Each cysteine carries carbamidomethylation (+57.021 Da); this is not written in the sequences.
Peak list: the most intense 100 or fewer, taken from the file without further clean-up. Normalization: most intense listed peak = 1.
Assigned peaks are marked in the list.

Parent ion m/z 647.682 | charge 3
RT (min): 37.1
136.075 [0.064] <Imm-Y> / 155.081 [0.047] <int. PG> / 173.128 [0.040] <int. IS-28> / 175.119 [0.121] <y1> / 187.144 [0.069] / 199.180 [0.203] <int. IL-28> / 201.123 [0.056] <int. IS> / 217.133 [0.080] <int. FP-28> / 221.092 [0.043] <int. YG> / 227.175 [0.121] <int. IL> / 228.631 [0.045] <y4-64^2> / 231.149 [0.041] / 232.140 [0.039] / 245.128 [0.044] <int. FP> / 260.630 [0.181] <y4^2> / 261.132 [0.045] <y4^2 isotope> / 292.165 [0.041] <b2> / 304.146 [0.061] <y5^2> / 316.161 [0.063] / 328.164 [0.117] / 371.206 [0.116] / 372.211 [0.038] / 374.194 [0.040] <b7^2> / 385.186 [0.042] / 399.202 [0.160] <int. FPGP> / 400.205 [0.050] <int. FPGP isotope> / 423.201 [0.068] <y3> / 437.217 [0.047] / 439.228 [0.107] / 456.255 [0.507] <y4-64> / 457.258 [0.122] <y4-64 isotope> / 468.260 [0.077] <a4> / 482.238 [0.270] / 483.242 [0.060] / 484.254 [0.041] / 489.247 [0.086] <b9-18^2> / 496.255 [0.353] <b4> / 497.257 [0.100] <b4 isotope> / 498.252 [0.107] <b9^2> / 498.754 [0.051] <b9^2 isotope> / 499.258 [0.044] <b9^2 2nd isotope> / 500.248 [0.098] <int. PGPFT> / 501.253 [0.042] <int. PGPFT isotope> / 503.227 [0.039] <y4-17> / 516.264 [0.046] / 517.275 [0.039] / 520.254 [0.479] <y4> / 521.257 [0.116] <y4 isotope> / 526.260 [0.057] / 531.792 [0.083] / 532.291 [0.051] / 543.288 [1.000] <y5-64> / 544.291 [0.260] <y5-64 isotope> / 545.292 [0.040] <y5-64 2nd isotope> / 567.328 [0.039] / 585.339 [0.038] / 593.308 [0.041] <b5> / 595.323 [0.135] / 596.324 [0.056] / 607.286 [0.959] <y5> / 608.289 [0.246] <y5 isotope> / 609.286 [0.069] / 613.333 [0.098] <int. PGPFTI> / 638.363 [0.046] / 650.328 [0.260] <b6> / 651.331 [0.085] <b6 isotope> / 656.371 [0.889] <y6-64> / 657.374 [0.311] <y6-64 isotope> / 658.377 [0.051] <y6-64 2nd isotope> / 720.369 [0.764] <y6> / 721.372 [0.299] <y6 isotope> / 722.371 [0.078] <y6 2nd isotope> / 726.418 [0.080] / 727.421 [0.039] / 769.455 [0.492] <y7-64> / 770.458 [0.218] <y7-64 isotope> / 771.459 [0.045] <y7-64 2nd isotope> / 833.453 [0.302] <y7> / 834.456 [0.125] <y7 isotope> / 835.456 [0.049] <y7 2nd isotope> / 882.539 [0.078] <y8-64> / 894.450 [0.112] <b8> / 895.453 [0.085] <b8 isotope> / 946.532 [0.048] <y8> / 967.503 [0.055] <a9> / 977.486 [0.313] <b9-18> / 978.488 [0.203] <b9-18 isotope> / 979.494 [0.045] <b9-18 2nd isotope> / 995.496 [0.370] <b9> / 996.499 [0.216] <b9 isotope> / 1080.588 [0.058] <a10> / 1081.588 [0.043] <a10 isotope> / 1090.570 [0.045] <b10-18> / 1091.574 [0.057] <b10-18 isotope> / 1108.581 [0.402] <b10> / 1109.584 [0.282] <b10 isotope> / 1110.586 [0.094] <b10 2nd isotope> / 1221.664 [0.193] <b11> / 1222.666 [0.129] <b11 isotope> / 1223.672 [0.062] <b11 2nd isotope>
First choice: KYGFPGPFTILISPTM[Oxidation]R 99%
Elemental formula: C92H141N21O23S
Calculated monoisotopic mass: 1940.0230 Da
Matched intensity: 88%
Cleavages seen: 13 of 16
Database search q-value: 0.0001
Taxon: Coprothermobacter proteolyticus
Neutral mass: 1940.024 Da

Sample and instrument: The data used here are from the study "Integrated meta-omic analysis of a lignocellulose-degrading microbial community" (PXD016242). Sample conditions: organism: SEM1b microbial consortium (Ruminiclostridium thermocellum, Coprothermobacter proteolyticus, Methanothermobacter thermautotrophicus and others); material: cells from culture; medium: spruce cellulose medium; time: 18 h. Protein digestion was performed with trypsin. MS2 spectra: HCD, acquired on Q Exactive.